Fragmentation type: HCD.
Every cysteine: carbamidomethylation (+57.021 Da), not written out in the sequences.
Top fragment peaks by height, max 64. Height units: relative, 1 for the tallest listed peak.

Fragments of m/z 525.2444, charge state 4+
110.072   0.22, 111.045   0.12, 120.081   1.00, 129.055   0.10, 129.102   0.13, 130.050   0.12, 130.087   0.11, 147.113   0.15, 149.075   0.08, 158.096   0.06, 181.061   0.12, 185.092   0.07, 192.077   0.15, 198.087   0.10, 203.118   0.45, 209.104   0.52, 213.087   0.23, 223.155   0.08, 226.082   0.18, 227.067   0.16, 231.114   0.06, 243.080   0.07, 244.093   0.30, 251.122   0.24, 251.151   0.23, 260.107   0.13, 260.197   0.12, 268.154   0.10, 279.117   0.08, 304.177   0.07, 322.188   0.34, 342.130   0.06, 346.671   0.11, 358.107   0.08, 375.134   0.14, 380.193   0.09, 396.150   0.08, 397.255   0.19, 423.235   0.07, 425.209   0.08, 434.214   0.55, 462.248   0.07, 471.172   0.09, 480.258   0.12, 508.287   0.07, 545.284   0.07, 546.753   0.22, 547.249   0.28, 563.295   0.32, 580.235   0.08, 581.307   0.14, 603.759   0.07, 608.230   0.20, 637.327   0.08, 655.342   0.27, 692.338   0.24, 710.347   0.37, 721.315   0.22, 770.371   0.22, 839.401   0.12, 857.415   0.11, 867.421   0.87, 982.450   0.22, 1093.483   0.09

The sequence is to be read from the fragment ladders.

With a charge of 4+, the precursor at m/z 525.2444 amounts to 2096.948 Da as a neutral molecule.

y ladder from the C-terminus, baseline water + proton = 19.018:
y1 147.113: +128.095 = K
y2 260.197: +113.084 = L/I
y3 397.255: +137.058 = H
y5 655.342: +258.087 = maybe E + E
y6 770.371: +115.029 = D
y7 867.421: +97.050 = P
y8 982.450: +115.029 = D
Beyond the last y ion, up to the whole peptide (MH+): 1115.51 = an open gap

b-ion ladder, read starting at the N-terminus, from a single proton (1.007):
b2 209.104: +208.097 = possibly A + H
b3 322.188: +113.084 = L/I
b4 423.235: +101.047 = T
b5 480.258: +57.023 = G
b6 581.307: +101.049 = T
b7 710.347: +129.040 = E
b8 857.415: +147.068 = F

Between the cleavages of b 857.415 and y 982.450, by the precursor mass: 259.10 = possibly C(+57.02) + V, or M + Q

Reading, N- to C-terminus: <208.097>LTGTEF<259.10>DPD<258.087>HLK (unresolved stretches are given as masses). Any L could be I.

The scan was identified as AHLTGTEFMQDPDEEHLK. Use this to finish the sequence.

- AH: calculated 208.096, observed 208.097
- MQ: calculated 259.099, observed 259.10
- EE: calculated 258.085, observed 258.087
Whole peptide: calculated 2096.947 Da, measured 2096.948.

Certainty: 0.99
Explained peaks: 110.07 [imm H]; 120.08 [imm F]; 129.10 [y1-H2O]; 130.09 [y1-NH3]; 147.11 [y1]; 185.09 [int DP-CO]; 203.12 [b4-H2O++]; 209.10 [b2]; 213.09 [int DP]; 223.16 [int HL-CO]; 244.09 [int QD]; 251.12 [int FM-CO]; 251.15 [int HL]; 260.11 [int MQ]; 260.20 [y2]; 279.12 [int FM]; 304.18 [b3-H2O]; 322.19 [b3]; 342.13 [int PDE]; 346.67 [b7-H2O++]; 375.13 [int MQD]; 380.19 [int EHL]; 396.15 [int EEH]; 397.26 [y3]; 423.24 [b4]; 425.21 [y7-H2O++]; 434.21 [y7++]; 462.25 [b5-H2O]; 471.17 [int PDEE]; 480.26 [b5]; 508.29 [y4-H2O]; 546.75 [y9-H2O++]; 547.25 [y9-NH3++]; 563.30 [b6-H2O]; 581.31 [b6]; 608.23 [int PDEEH]; 637.33 [y5-H2O]; 655.34 [y5]; 692.34 [b7-H2O]; 710.35 [b7]; 721.32 [int PDEEHL]; 770.37 [y6]; 839.40 [b8-H2O]; 857.42 [b8]; 867.42 [y7]; 982.45 [y8]; 1093.48 [y9-NH3]